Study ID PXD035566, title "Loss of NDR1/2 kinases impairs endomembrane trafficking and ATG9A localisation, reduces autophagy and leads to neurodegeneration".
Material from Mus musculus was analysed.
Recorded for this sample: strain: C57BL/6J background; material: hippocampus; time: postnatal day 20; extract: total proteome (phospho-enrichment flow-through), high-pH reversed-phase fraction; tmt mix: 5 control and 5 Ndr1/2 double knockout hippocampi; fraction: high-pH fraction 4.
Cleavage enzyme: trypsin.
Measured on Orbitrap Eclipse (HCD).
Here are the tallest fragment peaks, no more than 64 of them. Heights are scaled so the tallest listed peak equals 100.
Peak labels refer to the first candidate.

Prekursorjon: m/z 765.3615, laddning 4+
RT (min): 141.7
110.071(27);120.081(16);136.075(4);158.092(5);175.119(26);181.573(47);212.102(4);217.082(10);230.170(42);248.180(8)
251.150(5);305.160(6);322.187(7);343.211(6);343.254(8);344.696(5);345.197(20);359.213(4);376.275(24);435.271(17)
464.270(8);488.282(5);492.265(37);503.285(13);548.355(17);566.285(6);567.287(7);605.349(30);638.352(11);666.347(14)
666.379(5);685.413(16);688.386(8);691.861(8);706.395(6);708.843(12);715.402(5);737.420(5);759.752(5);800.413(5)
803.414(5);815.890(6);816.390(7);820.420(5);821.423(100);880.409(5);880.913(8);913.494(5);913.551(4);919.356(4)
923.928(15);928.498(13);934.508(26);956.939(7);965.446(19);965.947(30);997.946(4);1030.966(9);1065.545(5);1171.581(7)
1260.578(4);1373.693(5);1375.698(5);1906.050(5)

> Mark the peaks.
y1 +R = 175.119 | y2 +F = 322.187 | y3 +I = 435.271 | y4 +L = 548.355 | y5 +H = 685.413 | y5 2+ = 343.211 | y7 +NE = 928.498 | y10 +C(cam)GD = 1260.578 | y11 2+ +R = 708.843 | y13 2+ +VD = 815.890 | y14 2+ +E = 880.409 | y15 2+ +S = 923.928 | b1 +(tmt)-D = 345.197 | b2 +F = 492.265 | b3 +L = 605.349 | b4 +T = 706.395 | b5 +D = 821.423 | b6 +L = 934.508 | b7 +M = 1065.545 | y1-NH3 = 158.092 | y2-NH3 = 305.160 | b4-H2O = 688.386 | b5-H2O = 803.414 | a2 = 464.270 | TD internal = 217.082 | HL internal = 251.150 | immonium H = 110.071 | immonium F = 120.081 | cleaved tag = 230.170 | y13 2+ isotope = 816.390 | y14 2+ isotope = 880.913

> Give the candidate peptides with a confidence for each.
(tmt)-DFLTDLMM(ox)SEVDRC(cam)GDNEHLIFR
Match probability: 90%
Also possible: (tmt)-DFLTDLM(ox)MSEVDRC(cam)GDNEHLIFR (10%)
The peaks do not settle the modification site.

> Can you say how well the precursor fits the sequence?
The calculated m/z equals 765.3622; accordingly, the error equals -0.9 ppm.

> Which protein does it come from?
Disabled homolog 2-interacting protein (Dab2ip, Q3UHC7), residues 391 to 413.

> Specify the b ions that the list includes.
b1, b2, b3, b4, b5, b6 and b7.